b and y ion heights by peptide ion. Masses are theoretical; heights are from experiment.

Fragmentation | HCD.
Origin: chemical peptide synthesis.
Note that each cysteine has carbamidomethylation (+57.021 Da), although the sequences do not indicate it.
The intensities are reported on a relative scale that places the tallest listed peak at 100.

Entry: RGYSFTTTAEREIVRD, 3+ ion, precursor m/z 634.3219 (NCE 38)
134.045;44% = y1
290.146;22% = y2
356.674;15% = b6^2+
377.193;11% = b3
394.225;74% = y6^2+
407.198;19% = b7^2+
464.225;56% = b4
502.298;41% = y4
544.788;15% = y9^2+
595.312;26% = y10^2+
611.294;96% = b5
631.341;63% = y5
635.812;33% = b11^2+
645.836;11% = y11^2+
700.334;74% = b12^2+
712.341;48% = b6
719.370;15% = y12^2+
756.876;67% = b13^2+
762.886;52% = y13^2+
806.410;52% = b14^2+
813.389;30% = b7
844.418;30% = y14^2+
872.929;100% = y15^2+
914.437;15% = b8
985.474;15% = b9
1114.516;15% = b10

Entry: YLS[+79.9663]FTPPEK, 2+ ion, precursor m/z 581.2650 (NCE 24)
147.113;8% = y1
276.155;2% = y2
277.155;53% = b2
373.208;11% = y3
444.153;14% = b3
470.261;94% = y4
499.733;13% = y8^2+
571.309;24% = y5
692.269;10% = b5
718.377;20% = y6
885.375;100% = y7
886.375;32% = b7
998.459;8% = y8
1015.417;1% = b8

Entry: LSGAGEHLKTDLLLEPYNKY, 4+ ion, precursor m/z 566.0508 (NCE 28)
182.081;25% = y1
201.123;19% = b2
258.145;1% = b3
310.176;7% = y2
329.182;2% = b4
342.671;70% = y5^2+
407.193;3% = y6^2+
408.219;2% = b12^3+
424.219;13% = y3
445.914;4% = b13^3+
463.735;2% = y7^2+
483.608;3% = b14^3+
497.769;3% = b10^2+
526.623;3% = b15^3+
555.283;11% = b11^2+
587.282;10% = y4
611.825;38% = b12^2+
652.305;3% = b7
668.367;59% = b13^2+
684.335;100% = y5
687.693;5% = y18^3+
716.704;11% = y19^3+
724.909;18% = b14^2+
748.903;2% = y12^2+
765.389;3% = b8
789.430;13% = b15^2+
813.378;13% = y6
893.484;2% = b9
926.462;8% = y7
1109.559;5% = b11
1222.643;5% = b12
1335.727;2% = b13

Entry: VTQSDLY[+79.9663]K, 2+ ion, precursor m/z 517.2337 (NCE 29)
147.113;4% = y1
201.123;34% = b2
309.630;1% = y4^2+
329.182;2% = b3
353.146;1% = y5^2+
390.142;29% = y2
416.214;2% = b4
417.176;14% = y6^2+
467.700;25% = y7^2+
503.227;20% = y3
618.253;25% = y4
705.286;100% = y5
833.344;16% = y6
934.392;53% = y7

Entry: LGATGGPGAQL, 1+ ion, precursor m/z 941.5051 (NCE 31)
242.150;12% = b3
260.160;15% = y2
331.198;4% = y3
388.219;3% = y4
457.241;6% = b6
485.272;100% = y5
542.293;32% = y6
599.315;13% = y7
611.315;6% = b8
682.352;21% = b9
700.362;9% = y8
810.410;14% = b10

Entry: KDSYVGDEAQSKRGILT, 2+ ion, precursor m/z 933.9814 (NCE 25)
244.129;21% = b2
331.161;5% = b3
494.225;12% = b4
559.356;14% = y5
593.293;30% = b5
650.314;4% = b6
732.857;11% = b13^2+
765.341;48% = b7
768.904;8% = y14^2+
774.483;15% = y7
812.420;90% = y15^2+
817.910;50% = b15^2+
869.934;50% = y16^2+
874.452;100% = b16^2+
902.542;7% = y8
965.421;8% = b9
973.579;23% = y9
1093.480;7% = b10
1102.621;46% = y10
1217.648;6% = y11
1274.670;59% = y12
1308.607;6% = b12
1373.738;22% = y13

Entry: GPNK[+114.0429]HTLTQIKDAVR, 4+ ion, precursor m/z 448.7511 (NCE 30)
155.081;17% = b2
175.119;25% = y1
274.187;5% = y2
294.677;11% = y5^2+
324.664;8% = b5^2+
345.224;32% = y3
431.730;5% = b7^2+
460.251;100% = y4
465.772;38% = y8^2+
482.254;5% = b8^2+
508.627;13% = y12^3+
522.314;25% = y9^2+
546.283;15% = b9^2+
546.641;15% = y13^3+
572.838;40% = y10^2+
578.992;28% = y14^3+
588.346;59% = y5
641.367;27% = y11^2+
648.321;9% = b5
701.430;24% = y6
762.436;5% = y12^2+
930.537;9% = y8

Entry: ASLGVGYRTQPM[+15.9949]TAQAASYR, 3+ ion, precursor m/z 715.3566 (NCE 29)
159.076;9% = b2
175.119;22% = y1
329.182;22% = b4
428.250;4% = b5
496.251;9% = y4
556.264;26% = y10^2+
567.289;13% = y5
695.347;22% = y6
748.867;9% = y13^2+
766.384;17% = y7
830.399;13% = y14^2+
858.910;100% = y15^2+
860.428;4% = b17^2+
867.432;17% = y8
908.444;22% = y16^2+
936.955;74% = y17^2+
993.497;13% = y18^2+
1033.542;17% = b10
1111.520;13% = y10

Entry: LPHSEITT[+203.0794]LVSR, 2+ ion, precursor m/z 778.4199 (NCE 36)
175.119;13% = y1
211.144;6% = b2
348.203;31% = b3
435.235;6% = b4
564.278;14% = b5
673.352;24% = y10^2+
721.878;3% = y11^2+
778.430;29% = y5
879.478;41% = y6
992.562;41% = y7
1121.605;42% = y8
1208.637;100% = y9
1345.696;35% = y10

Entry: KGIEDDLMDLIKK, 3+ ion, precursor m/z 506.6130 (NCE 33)
147.113;41% = y1
186.124;3% = b2
251.192;23% = y4^2+
272.142;3% = b5^2+
275.208;87% = y2
299.208;12% = b3
308.705;27% = y5^2+
329.656;5% = b6^2+
374.225;45% = y6^2+
388.292;39% = y3
428.250;12% = b4
430.767;20% = y7^2+
488.281;5% = y8^2+
501.376;33% = y4
509.232;2% = b9^2+
543.277;19% = b5
545.794;3% = y9^2+
610.316;6% = y10^2+
616.403;92% = y5
658.304;100% = b6
666.858;3% = y11^2+
695.368;19% = y12^2+
747.443;53% = y6
771.388;66% = b7
860.527;5% = y7
902.429;3% = b8

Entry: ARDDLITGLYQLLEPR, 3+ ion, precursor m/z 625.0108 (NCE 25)
175.119;4% = y1
272.172;83% = y2
314.195;2% = y5^2+
378.224;8% = y6^2+
393.211;6% = b7^2+
401.214;71% = y3
421.722;16% = b8^2+
458.199;1% = b4
459.756;23% = y7^2+
478.264;28% = b9^2+
514.298;100% = y4
516.298;4% = y8^2+
544.809;1% = y9^2+
559.796;21% = b10^2+
571.283;17% = b5
595.332;6% = y10^2+
623.825;41% = b11^2+
627.382;80% = y5
680.367;47% = b12^2+
684.367;35% = b6
736.909;9% = b13^2+
755.441;71% = y6
785.415;17% = b7
801.430;3% = b14^2+
842.437;67% = b8
918.504;56% = y7
955.521;95% = b9
1031.588;4% = y8
1088.610;9% = y9
1118.584;20% = b10
1189.658;7% = y10
1246.643;20% = b11
1359.727;6% = b12

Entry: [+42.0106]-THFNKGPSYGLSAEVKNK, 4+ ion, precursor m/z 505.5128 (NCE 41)
131.081;26% = y2^2+
141.066;1% = b2^2+
147.113;15% = y1
244.663;9% = y4^2+
261.156;100% = y2
281.124;88% = b2
309.184;1% = y5^2+
344.703;4% = y6^2+
364.180;4% = b6^2+
370.205;3% = y10^3+
388.219;5% = y7^2+
389.251;58% = y3
412.706;3% = b7^2+
428.193;28% = b3
456.222;4% = b8^2+
473.272;2% = y9^2+
488.319;40% = y4
511.244;1% = b14^3+
542.236;24% = b4
544.267;3% = b15^3+
566.265;10% = b10^2+
617.362;19% = y5
622.807;2% = b11^2+
666.323;2% = b12^2+
670.331;7% = b5
688.399;12% = y6
727.352;10% = b6
775.431;14% = y7
824.405;2% = b7
888.515;2% = y8
911.437;2% = b8
945.536;5% = y9
1131.522;3% = b10
1195.632;1% = y11